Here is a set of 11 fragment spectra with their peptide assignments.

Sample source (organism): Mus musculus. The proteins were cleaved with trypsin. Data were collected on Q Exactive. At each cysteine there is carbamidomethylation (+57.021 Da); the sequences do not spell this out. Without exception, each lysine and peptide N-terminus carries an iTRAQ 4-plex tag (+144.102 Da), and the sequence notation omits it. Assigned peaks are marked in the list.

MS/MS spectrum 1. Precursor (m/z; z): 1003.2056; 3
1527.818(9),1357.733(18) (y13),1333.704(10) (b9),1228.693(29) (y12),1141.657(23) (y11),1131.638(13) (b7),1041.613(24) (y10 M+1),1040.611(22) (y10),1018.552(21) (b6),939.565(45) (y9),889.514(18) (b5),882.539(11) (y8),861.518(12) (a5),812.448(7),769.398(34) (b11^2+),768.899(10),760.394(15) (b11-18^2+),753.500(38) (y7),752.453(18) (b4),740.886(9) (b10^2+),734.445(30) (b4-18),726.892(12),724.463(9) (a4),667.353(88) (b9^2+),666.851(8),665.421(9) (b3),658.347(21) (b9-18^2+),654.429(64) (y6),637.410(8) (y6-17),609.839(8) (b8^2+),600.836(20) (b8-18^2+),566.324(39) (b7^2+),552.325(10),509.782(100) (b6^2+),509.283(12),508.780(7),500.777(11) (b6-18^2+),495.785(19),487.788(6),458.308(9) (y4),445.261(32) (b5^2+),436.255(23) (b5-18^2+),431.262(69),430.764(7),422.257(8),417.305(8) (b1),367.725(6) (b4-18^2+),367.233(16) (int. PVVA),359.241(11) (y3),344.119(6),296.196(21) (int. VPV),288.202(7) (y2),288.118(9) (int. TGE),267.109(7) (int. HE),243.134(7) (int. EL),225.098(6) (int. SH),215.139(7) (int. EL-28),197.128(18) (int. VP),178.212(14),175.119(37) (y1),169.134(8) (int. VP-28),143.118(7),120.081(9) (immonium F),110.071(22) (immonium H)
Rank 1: KTFSHELSDFGLESTTGEVPVVAIR - 0.99
Modifications: only the fixed ones; Elemental formula: C129[13C]6H215N33[15N]2O42; Monoisotopic mass: 3006.5906 Da; Cleavages seen: 22 of 24; Residues whose order the peaks leave open: T2-F3, P20-V21

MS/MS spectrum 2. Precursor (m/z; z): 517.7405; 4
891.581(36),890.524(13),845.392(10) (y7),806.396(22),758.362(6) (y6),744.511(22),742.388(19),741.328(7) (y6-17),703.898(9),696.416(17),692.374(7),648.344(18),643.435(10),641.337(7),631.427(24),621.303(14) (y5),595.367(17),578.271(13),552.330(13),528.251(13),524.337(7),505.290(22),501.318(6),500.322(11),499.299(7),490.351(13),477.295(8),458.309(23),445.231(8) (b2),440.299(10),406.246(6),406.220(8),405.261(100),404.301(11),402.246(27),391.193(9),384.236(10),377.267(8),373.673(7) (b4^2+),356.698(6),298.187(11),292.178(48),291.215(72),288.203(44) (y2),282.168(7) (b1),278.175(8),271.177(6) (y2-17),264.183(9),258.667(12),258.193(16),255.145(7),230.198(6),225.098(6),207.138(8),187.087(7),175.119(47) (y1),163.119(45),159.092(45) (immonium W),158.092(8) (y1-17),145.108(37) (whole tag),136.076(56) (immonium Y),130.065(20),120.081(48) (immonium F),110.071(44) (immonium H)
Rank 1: HYWDTASAFSHSMDLR - 0.99
Modifications: only the fixed ones; Elemental formula: C89[13C]3H130N25[15N]O27S; Monoisotopic mass: 2066.9390 Da; Cleavages seen: 8 of 15; Residues whose order the peaks leave open: W3-D4, T5-F9, S12-D14

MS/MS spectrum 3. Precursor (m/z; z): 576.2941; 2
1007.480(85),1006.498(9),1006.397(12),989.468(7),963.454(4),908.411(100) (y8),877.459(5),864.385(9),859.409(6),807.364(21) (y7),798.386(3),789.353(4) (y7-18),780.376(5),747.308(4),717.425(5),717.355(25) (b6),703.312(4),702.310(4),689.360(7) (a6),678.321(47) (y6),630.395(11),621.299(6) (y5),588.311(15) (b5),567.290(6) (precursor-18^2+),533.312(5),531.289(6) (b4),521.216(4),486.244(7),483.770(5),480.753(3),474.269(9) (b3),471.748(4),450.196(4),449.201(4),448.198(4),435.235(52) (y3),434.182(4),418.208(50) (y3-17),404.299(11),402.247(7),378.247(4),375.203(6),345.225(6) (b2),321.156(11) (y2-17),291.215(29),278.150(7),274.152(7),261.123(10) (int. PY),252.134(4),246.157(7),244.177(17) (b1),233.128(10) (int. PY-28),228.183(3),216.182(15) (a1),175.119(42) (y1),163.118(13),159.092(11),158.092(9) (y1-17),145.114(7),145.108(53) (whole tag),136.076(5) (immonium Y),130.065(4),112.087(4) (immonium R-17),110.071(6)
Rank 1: VTEGGEPYR - 0.99
Modifications: only the fixed ones; Elemental formula: C47[13C]3H78N13[15N]O17; Monoisotopic mass: 1150.5740 Da; Cleavages seen: 7 of 8; Residues whose order the peaks leave open: P7-Y8

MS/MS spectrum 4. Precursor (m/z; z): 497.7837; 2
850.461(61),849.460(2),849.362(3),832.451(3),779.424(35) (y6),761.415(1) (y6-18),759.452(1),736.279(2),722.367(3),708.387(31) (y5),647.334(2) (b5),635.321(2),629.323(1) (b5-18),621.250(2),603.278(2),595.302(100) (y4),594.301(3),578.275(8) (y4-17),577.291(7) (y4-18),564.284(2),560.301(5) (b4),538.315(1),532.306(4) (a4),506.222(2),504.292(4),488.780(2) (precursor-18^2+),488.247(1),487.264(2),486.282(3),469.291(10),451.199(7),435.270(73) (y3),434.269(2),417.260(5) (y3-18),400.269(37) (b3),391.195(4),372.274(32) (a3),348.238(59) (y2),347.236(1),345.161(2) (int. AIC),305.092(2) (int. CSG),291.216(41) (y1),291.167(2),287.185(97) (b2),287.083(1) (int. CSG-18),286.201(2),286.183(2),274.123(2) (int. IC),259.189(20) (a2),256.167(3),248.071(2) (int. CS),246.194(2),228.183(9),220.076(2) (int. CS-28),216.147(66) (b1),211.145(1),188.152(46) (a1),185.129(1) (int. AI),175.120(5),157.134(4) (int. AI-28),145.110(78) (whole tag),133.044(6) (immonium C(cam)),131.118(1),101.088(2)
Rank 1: AAICSGK - 0.99
Modifications: only the fixed ones; Elemental formula: C36[13C]6H75N11[15N]2O12S; Monoisotopic mass: 993.5521 Da; Cleavages seen: 6 of 6; Residues whose order the peaks leave open: none

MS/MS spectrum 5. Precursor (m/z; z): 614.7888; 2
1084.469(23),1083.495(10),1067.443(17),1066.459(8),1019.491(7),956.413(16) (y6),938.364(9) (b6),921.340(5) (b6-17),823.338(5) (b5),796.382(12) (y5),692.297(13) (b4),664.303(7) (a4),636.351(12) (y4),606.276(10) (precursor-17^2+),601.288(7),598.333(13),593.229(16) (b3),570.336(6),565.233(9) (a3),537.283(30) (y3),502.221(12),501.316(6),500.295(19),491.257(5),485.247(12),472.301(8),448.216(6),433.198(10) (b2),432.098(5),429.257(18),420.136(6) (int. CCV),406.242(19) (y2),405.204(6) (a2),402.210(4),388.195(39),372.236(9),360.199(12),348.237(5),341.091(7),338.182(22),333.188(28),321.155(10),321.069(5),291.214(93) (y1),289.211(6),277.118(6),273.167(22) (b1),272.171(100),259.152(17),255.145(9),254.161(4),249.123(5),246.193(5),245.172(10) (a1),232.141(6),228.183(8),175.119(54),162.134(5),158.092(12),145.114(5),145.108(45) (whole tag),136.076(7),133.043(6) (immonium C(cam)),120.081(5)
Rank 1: QCCVMDK - 0.99
Modifications: only the fixed ones; Elemental formula: C43[13C]6H85N13[15N]2O15S3; Monoisotopic mass: 1227.5654 Da; Cleavages seen: 6 of 6; Residues whose order the peaks leave open: none

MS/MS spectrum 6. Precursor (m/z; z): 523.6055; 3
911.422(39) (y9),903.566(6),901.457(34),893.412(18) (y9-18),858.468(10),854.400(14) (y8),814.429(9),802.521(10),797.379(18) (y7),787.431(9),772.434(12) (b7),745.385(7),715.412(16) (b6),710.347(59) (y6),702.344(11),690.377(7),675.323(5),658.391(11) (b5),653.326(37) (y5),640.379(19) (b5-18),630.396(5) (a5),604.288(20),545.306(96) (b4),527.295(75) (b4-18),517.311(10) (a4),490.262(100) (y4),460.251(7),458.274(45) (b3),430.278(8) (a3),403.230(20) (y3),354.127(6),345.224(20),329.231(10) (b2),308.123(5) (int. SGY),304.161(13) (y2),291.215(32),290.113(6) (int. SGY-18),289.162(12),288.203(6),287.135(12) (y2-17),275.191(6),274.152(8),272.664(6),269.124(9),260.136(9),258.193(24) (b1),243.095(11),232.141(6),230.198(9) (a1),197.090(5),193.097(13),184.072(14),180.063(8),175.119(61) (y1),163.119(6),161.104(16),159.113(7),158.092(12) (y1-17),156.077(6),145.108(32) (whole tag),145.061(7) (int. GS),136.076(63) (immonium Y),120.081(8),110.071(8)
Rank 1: IAESLGGSGYSVER - 0.99
Modifications: only the fixed ones; Elemental formula: C64[13C]3H109N18[15N]O24; Monoisotopic mass: 1567.7964 Da; Cleavages seen: 13 of 13; Residues whose order the peaks leave open: none

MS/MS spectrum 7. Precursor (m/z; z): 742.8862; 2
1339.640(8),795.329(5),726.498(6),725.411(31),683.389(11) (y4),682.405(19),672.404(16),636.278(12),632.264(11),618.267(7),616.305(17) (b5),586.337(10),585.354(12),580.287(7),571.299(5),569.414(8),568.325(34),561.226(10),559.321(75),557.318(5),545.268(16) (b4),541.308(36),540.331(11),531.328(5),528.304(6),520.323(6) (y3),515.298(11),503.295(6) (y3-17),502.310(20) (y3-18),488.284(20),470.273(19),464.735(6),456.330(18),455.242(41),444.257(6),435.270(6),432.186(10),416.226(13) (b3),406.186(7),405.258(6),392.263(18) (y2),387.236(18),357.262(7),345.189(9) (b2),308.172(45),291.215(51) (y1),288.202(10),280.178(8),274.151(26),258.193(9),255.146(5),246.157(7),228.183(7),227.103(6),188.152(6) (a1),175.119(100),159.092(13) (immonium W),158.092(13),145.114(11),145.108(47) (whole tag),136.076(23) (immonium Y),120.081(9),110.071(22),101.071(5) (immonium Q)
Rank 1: AEAEAWYQTK - 0.95
Modifications: only the fixed ones; Elemental formula: C62[13C]6H101N15[15N]2O20; Monoisotopic mass: 1483.7551 Da; Cleavages seen: 8 of 9; Residues whose order the peaks leave open: A1-E2

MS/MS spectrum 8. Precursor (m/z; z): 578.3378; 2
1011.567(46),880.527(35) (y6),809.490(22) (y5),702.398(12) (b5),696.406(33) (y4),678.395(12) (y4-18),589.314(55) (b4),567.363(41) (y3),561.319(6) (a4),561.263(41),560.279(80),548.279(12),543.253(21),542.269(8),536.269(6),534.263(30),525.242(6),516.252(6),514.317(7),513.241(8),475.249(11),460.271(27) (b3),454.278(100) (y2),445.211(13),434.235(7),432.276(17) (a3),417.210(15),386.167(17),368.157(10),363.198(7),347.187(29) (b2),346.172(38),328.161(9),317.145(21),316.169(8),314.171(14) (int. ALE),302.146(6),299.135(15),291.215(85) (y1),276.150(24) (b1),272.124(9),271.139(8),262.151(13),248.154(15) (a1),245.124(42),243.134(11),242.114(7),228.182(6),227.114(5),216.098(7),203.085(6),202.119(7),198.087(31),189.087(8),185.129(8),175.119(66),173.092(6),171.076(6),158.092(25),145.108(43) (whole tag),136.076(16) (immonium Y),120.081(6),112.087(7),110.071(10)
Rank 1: MALEIYK - 0.99
Modifications: only the fixed ones; Elemental formula: C48[13C]6H90N10[15N]2O13S; Monoisotopic mass: 1154.6613 Da; Cleavages seen: 6 of 6; Residues whose order the peaks leave open: none

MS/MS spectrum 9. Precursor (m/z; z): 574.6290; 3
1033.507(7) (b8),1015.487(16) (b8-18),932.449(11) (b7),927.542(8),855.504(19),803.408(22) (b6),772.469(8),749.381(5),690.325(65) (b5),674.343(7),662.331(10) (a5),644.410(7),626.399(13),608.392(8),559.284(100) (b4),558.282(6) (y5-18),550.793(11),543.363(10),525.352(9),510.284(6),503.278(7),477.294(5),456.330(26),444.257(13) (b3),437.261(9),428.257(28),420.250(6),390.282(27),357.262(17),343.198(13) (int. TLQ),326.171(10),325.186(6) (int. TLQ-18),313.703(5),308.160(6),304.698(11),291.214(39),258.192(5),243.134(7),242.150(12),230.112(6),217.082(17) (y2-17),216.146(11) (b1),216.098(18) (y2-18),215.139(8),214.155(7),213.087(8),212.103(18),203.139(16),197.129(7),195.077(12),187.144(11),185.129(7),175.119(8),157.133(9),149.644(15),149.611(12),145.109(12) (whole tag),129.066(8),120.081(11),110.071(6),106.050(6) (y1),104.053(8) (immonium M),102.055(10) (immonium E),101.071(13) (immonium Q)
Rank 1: AVEDMLETLQITQS - 0.99
Modifications: only the fixed ones; Elemental formula: C70[13C]3H124N17[15N]O27S; Monoisotopic mass: 1720.8675 Da; Cleavages seen: 8 of 13; Residues whose order the peaks leave open: V2-E3, L9-Q13

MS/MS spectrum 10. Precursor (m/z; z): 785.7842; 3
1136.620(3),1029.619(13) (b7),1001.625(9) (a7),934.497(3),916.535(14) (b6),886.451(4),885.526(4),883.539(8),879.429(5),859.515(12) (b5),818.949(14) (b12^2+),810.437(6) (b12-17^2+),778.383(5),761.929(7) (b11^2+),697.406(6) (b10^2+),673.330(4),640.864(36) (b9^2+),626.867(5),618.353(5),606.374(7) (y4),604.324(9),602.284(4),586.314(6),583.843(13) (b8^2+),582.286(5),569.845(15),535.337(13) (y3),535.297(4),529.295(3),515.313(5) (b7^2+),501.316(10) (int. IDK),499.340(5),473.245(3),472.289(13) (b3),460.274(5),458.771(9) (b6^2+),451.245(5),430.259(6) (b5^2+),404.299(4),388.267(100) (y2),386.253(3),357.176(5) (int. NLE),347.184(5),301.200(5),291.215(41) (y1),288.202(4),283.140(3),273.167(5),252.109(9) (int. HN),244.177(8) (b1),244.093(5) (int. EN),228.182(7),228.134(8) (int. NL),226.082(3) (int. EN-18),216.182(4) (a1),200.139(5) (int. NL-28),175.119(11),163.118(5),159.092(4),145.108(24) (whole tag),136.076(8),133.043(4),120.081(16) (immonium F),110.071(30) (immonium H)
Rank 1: VIDKDGIHNLENIAFPK - 0.99
Modifications: only the fixed ones; Elemental formula: C99[13C]9H175N26[15N]3O29; Monoisotopic mass: 2354.3324 Da; Cleavages seen: 14 of 16; Residues whose order the peaks leave open: I2-D3, K4-D5

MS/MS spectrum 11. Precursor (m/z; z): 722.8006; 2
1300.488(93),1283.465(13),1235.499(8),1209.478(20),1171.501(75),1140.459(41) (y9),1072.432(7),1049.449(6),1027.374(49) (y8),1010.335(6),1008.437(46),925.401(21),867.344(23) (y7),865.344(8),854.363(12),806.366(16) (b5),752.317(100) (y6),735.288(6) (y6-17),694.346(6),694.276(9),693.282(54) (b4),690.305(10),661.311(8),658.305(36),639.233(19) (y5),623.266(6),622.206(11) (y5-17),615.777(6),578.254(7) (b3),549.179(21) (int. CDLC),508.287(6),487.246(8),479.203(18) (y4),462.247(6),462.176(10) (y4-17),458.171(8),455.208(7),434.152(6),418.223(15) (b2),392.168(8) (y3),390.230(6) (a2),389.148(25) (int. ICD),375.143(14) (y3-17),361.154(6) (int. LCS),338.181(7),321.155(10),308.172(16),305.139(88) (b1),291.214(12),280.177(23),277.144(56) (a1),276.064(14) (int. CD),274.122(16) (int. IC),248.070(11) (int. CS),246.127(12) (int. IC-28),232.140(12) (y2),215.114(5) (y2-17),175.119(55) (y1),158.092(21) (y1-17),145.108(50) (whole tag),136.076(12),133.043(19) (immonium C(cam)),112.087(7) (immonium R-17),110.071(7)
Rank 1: CICDLCSCGR - 0.99
Modifications: only the fixed ones; Elemental formula: C51[13C]3H93N18[15N]O19S4; Monoisotopic mass: 1443.5849 Da; Cleavages seen: 9 of 9; Residues whose order the peaks leave open: none